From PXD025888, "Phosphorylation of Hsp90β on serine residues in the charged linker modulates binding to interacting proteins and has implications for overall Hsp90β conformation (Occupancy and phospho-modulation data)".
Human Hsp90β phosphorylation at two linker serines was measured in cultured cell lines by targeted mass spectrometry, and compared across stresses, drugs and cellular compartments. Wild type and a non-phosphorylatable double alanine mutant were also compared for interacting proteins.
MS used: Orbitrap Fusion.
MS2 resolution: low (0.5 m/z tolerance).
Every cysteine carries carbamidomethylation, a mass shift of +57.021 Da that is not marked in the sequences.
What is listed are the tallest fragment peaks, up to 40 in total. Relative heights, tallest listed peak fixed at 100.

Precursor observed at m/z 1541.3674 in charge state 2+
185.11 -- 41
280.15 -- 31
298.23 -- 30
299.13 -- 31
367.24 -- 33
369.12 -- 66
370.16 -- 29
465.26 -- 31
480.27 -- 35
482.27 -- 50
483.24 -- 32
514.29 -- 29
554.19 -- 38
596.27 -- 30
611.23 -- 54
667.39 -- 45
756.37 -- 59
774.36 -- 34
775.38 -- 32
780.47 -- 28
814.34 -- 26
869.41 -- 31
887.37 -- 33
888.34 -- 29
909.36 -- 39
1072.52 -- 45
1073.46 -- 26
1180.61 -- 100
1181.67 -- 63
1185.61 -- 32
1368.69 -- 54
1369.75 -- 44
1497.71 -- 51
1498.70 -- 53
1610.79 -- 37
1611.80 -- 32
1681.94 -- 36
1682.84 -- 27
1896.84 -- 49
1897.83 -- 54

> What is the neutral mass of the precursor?
The m/z less the proton mass (1.00728), all multiplied by 2, is 3080.720 Da.

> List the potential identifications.
IGQPSIALEYINTAIESTPTLIELFLVK[+8.0142]
Conf.: confident

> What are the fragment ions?
b3 299.13, y3 367.24, y4 514.29, b6 596.27, b7 667.39, y6 756.37, b8 780.47, y7 869.41, b9 909.36, b10 1072.52, b10 isotope 1073.46, y10 1180.61, y10 isotope 1181.67, b11 1185.61, y12 1368.69, y12 isotope 1369.75, y13 1497.71, y13 isotope 1498.70, y14 1610.79, y14 isotope 1611.80, y15 1681.94, y15 isotope 1682.84, y17 1896.84, y17 isotope 1897.83

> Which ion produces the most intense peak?
m/z 1180.61 = y10; the last 10 residues (PTLIELFLVK), charge 1+.

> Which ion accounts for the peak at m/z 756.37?
m/z 756.37 is identified as y6, representing the last 6 residues (ELFLVK), charge 1+.

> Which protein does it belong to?
N-alpha-acetyltransferase 15, NatA auxiliary subunit (NAA15, Q9BXJ9), residues 387 to 414.